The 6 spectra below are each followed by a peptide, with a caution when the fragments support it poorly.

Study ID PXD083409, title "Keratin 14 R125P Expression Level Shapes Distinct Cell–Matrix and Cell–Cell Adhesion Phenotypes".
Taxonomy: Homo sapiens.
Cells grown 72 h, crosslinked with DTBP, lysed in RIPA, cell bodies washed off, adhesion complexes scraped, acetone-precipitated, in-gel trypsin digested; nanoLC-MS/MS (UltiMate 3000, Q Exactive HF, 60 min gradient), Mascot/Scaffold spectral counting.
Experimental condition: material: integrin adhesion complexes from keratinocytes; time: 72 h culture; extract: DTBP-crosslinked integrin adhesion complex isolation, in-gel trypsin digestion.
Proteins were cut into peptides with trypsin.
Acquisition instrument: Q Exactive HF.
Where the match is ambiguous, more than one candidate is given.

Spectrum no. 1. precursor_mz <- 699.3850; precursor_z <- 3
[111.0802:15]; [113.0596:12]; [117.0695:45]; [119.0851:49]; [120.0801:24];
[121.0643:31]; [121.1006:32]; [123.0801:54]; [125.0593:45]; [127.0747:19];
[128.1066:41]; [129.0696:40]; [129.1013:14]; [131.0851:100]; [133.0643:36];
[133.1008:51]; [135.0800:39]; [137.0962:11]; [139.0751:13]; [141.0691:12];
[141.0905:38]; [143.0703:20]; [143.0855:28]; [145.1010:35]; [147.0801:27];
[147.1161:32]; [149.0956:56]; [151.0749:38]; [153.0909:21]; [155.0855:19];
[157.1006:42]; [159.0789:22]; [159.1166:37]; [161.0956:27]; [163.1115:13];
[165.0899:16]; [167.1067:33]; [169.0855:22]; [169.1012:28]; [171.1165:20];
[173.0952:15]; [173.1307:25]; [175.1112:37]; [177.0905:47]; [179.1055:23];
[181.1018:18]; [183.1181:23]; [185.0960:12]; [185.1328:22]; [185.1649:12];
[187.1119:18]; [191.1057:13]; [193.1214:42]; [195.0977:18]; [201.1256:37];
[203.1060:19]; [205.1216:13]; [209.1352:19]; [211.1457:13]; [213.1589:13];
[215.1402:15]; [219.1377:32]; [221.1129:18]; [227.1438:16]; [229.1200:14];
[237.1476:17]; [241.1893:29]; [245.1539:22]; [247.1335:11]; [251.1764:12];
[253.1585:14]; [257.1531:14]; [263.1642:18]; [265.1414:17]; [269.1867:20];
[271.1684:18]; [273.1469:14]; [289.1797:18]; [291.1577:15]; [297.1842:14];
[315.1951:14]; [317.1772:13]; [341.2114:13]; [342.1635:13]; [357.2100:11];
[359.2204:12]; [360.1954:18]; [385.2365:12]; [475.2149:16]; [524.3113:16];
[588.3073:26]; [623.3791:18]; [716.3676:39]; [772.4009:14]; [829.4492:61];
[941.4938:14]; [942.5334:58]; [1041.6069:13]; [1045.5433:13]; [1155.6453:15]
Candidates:
- [Acetyl]-ILTATVDNANVLLQIDNAR 30%
Assignments: 128.1066 is a1 | 241.1893 is a2 | 251.1764 is b2-H2O | 269.1867 is b2 | 360.1954 is y3 | 524.3113 is b5-H2O | 588.3073 is y5 | 623.3791 is b6-H2O | 716.3676 is y6 | 829.4492 is y7 | 941.4938 is b9 | 942.5334 is y8 | 1041.6069 is y9 | 1155.6453 is y10

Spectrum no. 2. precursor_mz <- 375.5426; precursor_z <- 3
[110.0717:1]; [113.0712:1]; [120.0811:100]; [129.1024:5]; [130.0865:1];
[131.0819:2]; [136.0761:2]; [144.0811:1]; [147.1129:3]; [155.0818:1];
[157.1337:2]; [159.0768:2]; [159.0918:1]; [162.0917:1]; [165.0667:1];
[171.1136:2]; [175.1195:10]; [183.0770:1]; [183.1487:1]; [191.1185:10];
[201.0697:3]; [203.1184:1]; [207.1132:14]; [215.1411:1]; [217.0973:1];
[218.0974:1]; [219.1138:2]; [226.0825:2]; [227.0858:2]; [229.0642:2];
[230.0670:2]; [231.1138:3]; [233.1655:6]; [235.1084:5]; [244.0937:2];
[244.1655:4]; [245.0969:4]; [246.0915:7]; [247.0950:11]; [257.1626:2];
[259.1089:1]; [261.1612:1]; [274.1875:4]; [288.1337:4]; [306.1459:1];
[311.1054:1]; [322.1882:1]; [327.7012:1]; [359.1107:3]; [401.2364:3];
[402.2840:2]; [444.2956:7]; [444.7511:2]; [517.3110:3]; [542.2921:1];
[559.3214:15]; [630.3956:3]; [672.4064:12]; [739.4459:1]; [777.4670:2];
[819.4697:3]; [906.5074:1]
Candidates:
- FASFIDK[Acetyl]VR 90%
PTMs: acetylation on K7; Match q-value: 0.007; Order not fixed by the main ion series: F1-A2
Assignments: 120.0811 is imm(F) | 131.0819 is int(AS-CO) | 159.0768 is int(AS) | 175.1195 is y1 | 191.1185 is a2 | 207.1132 is int(SF-CO) | 217.0973 is int(SF-H2O) | 219.1138 is b2 | 233.1655 is int(FI-CO) | 235.1084 is int(SF) | 257.1626 is y2-NH3 | 261.1612 is int(FI) | 274.1875 is y2 | 288.1337 is b3-H2O | 306.1459 is b3 | 327.7012 is y5-H2O^2 | 401.2364 is y6-H2O^2 | 444.2956 is y3 | 444.7511 is y7-H2O^2 | 542.2921 is y4-NH3 | 559.3214 is y4 | 672.4064 is y5 | 819.4697 is y6 | 906.5074 is y7

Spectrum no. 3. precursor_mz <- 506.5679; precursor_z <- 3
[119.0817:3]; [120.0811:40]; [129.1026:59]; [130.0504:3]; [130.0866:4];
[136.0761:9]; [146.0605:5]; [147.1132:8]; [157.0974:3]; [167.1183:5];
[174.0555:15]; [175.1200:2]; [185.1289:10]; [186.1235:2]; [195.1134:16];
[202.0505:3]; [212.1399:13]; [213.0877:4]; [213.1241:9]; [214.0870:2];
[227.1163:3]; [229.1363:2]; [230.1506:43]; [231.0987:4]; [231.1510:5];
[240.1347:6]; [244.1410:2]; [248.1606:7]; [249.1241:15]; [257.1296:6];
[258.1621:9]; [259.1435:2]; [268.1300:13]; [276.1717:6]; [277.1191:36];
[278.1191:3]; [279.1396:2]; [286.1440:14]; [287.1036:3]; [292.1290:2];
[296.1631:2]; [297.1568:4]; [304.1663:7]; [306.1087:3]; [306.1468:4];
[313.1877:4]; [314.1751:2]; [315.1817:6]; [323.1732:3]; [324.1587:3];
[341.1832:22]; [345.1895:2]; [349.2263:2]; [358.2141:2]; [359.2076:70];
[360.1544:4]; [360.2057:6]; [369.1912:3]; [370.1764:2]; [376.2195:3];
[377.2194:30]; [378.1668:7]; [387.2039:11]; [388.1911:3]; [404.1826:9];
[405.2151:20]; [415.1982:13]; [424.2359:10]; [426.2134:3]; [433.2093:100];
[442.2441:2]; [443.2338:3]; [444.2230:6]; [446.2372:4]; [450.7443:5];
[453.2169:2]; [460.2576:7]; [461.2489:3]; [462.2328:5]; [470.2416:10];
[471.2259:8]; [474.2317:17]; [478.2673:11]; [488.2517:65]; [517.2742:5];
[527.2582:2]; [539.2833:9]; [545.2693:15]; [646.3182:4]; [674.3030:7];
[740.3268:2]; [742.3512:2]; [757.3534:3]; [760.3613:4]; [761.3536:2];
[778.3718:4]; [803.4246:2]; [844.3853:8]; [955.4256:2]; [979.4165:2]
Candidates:
- SRTEAESW[Dioxidation]YQTK 90%
PTMs: dioxidation on W8; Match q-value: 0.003; Order not fixed by the main ion series: S1-R2
Assignments: 129.1026 is y1-H2O | 130.0866 is y1-NH3 | 136.0761 is imm(Y) | 147.1132 is y1 | 227.1163 is b2-NH3 | 230.1506 is y2-H2O | 244.1410 is b2 | 248.1606 is y2 | 345.1895 is b3 | 370.1764 is y5-H2O^2 | 376.2195 is y3 | 446.2372 is a4 | 474.2317 is b4 | 517.2742 is a5 | 527.2582 is b5-H2O | 539.2833 is y4 | 545.2693 is b5 | 740.3268 is y5-NH3 | 757.3534 is y5 | 844.3853 is y6 | 955.4256 is y7-H2O | 979.4165 is b8

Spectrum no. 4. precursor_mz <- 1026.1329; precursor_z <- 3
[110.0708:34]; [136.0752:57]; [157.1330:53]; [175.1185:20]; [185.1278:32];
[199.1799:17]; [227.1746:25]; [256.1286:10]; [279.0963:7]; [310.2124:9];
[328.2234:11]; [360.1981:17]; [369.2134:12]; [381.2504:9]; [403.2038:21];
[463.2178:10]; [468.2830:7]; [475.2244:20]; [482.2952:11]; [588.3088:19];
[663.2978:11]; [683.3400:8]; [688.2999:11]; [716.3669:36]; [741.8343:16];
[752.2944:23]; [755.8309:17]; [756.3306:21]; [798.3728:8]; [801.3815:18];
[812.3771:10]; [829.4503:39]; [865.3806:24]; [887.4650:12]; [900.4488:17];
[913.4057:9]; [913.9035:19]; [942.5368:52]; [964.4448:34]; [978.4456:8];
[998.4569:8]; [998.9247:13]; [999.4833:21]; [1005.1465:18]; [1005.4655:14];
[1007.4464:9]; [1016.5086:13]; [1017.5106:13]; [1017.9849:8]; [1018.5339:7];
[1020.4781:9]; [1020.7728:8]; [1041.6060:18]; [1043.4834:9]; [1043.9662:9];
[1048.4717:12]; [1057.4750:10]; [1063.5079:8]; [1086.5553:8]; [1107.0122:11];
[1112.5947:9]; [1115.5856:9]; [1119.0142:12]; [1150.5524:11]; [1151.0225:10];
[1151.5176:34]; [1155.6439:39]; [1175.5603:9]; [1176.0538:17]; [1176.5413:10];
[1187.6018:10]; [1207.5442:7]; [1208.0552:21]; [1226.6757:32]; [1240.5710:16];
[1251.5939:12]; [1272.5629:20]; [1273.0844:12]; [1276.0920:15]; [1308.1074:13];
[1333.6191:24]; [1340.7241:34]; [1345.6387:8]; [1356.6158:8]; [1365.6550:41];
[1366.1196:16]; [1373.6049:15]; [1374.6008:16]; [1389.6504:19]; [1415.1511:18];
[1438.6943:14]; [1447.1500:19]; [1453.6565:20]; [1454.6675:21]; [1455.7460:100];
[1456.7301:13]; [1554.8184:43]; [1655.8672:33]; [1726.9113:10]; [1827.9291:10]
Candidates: no reliable match

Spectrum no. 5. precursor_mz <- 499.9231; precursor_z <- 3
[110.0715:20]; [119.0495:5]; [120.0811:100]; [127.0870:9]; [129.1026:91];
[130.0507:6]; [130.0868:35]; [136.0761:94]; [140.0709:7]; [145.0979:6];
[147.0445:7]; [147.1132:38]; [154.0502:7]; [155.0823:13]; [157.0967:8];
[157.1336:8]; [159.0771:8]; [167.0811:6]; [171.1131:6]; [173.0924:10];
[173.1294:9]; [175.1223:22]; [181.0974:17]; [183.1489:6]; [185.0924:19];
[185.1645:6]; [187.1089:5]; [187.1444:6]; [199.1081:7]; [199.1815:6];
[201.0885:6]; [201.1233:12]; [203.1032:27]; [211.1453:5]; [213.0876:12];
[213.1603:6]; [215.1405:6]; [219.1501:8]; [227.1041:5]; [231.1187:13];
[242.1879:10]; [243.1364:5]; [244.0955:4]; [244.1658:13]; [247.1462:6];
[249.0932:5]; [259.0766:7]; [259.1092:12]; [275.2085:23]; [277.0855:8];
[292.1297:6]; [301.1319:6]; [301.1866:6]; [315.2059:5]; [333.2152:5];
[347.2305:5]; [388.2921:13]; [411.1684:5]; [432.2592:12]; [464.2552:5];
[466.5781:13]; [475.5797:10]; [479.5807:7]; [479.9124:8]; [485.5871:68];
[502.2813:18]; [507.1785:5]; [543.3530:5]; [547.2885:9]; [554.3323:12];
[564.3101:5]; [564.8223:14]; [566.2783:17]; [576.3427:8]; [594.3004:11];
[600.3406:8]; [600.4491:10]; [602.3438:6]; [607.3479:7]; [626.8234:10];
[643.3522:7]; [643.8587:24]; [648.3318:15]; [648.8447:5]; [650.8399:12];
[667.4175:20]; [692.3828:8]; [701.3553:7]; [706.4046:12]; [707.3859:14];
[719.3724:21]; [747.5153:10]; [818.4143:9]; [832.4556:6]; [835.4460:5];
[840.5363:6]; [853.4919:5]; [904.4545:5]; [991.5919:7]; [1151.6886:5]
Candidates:
- TEM[Oxidation]EN[Deamidated]EFVLIKK 75%
Assignments: 120.0811 is imm(F) | 129.1026 is y1-H2O | 130.0868 is y1-NH3 | 147.1132 is y1 | 203.1032 is a2 | 213.0876 is b2-H2O | 275.2085 is y2 | 388.2921 is y3 | 507.1785 is b4 | 600.4491 is y5 | 747.5153 is y6 | 991.5919 is y8

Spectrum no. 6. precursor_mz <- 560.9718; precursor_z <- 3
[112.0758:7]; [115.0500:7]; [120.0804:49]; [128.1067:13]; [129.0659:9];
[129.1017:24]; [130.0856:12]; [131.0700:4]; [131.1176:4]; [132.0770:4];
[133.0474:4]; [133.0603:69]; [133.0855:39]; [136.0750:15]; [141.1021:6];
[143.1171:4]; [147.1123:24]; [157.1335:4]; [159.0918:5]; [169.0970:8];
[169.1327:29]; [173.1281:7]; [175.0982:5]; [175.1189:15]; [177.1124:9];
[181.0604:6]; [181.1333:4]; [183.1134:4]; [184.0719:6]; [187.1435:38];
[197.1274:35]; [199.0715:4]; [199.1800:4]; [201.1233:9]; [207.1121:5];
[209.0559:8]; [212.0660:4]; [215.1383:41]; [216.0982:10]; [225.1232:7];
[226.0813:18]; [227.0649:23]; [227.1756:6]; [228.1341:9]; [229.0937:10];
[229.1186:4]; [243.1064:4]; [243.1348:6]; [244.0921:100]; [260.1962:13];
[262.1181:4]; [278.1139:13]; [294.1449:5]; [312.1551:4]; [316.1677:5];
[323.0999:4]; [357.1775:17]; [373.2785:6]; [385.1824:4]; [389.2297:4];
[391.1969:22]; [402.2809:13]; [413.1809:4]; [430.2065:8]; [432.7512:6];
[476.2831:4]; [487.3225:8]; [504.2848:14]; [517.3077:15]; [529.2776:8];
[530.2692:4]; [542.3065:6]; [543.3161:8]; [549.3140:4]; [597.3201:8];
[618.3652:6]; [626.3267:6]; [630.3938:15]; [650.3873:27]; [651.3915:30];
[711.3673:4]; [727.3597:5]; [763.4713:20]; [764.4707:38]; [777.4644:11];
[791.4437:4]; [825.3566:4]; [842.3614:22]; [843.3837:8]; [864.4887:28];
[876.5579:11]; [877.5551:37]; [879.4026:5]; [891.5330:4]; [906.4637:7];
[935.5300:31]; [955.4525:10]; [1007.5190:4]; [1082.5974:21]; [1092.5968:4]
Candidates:
- [Formyl]-TLNNKFASFIDKVR 85%
PTMs: formylation on the N-terminus; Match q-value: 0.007; Order not fixed by the main ion series: T1-L2, N4-K5, K12-V13
Assignments: 120.0804 is imm(F) | 175.1189 is y1 | 215.1383 is a2 | 225.1232 is b2-H2O | 243.1348 is b2 | 357.1775 is b3 | 389.2297 is y6^2 | 402.2809 is y3 | 432.7512 is y7^2 | 504.2848 is int(FIDK) | 517.3077 is y4 | 630.3938 is y5 | 777.4644 is y6 | 864.4887 is y7 | 935.5300 is y8 | 1082.5974 is y9